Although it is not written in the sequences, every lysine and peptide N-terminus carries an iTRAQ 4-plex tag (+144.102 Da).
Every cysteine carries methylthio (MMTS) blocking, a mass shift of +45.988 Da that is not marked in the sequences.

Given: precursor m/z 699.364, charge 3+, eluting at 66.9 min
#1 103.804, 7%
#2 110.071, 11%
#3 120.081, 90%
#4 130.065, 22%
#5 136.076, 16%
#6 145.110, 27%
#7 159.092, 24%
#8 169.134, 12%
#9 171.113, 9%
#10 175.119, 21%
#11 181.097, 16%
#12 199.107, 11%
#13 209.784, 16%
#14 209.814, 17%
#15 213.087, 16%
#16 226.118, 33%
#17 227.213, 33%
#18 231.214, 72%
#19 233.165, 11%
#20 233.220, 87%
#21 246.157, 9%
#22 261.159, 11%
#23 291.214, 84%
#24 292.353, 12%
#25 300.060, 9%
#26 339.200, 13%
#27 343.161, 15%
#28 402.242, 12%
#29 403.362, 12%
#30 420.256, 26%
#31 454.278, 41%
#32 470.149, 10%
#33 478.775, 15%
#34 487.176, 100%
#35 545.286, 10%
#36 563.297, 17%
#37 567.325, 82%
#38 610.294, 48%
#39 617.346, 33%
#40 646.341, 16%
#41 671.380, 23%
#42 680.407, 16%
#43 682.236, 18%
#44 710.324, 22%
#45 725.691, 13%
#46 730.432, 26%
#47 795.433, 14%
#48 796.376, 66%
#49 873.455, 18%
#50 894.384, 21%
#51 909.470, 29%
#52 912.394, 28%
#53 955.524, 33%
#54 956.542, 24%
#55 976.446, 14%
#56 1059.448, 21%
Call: TYSNWPTFPQLYYK (0.99)
Modifications: only the fixed ones | Formula: C97[13C]6H142N20[15N]2O25 | Monoisotopic mass: 2095.0658 Da | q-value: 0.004 | Precursor neutral mass: 2095.070 Da | Order not shown by the fragments: Y2-N4, P6-F8, P9-Q10
Peak identities: 120.081 = imm F, 136.076 = imm Y, 145.110 = intact tag, 159.092 = imm W, 246.157 = b1, 291.214 = y1, 339.200 = int(PQL), 454.278 = y2, 610.294 = b4, 617.346 = y3, 730.432 = y4, 796.376 = b5, 955.524 = y6

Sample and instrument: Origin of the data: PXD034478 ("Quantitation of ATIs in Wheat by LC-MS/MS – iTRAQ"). The study's record names Triticum aestivum and Triticum turgidum subsp. durum. Flour extracted with 50% 1-propanol/Tris/DTT (total extractable protein), acetone precipitation, trypsin digestion, iTRAQ 4-plex labelling, high-pH RP fractionation into 12 fractions, nanoLC on PepMap C18 with Q Exactive HF DDA. Digestion: trypsin. Data were collected on Q Exactive HF.